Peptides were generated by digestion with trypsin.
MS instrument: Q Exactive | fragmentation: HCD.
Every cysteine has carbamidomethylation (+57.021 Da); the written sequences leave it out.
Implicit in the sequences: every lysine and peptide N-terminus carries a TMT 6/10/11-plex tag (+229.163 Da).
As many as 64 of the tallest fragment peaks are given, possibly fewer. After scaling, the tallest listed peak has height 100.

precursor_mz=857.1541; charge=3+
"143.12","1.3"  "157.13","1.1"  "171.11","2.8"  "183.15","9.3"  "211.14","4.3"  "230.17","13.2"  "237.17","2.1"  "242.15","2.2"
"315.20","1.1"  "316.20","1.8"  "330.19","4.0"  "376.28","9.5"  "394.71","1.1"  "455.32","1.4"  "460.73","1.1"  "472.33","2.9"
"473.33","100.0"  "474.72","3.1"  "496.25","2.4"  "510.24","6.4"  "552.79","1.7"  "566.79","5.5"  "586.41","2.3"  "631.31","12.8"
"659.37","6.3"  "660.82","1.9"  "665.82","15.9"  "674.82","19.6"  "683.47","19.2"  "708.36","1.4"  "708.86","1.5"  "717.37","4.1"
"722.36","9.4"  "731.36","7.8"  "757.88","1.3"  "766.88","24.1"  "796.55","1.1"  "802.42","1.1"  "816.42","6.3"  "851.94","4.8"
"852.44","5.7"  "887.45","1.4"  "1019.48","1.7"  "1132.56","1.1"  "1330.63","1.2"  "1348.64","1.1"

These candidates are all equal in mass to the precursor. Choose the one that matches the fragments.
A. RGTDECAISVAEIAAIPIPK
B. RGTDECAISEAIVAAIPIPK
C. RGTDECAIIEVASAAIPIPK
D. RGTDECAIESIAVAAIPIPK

RGTDECAIESIAVAAIPIPK, listed as D. b and y ions with a match: 17 for A, 20 for B, 17 for C and 22 for D.

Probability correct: 99%
Fragment matches:
  143.12 int. AV-CO
  171.11 int. AV
  183.15 int. IP-CO
  211.14 int. IP
  230.17 whole tag
  237.17 y2^2
  242.15 int. AVA
  330.19 b4^2
  376.28 y1
  394.71 b5^2
  455.32 y2-H2O
  473.33 y2
  474.72 b6^2
  510.24 b7^2
  566.79 b8^2
  586.41 y3
  631.31 b9^2
  659.37 b4
  665.82 b10-H2O^2
  674.82 b10^2
  683.47 y4
  722.36 b11-H2O^2
  731.36 b11^2
  757.88 b12-H2O^2
  766.88 b12^2
  796.55 y5
  816.42 b13^2
  851.94 b14^2
  852.44 b14^2 isotope
  887.45 b15^2
  1019.48 b7
  1132.56 b8
  1330.63 b10-H2O
  1348.64 b10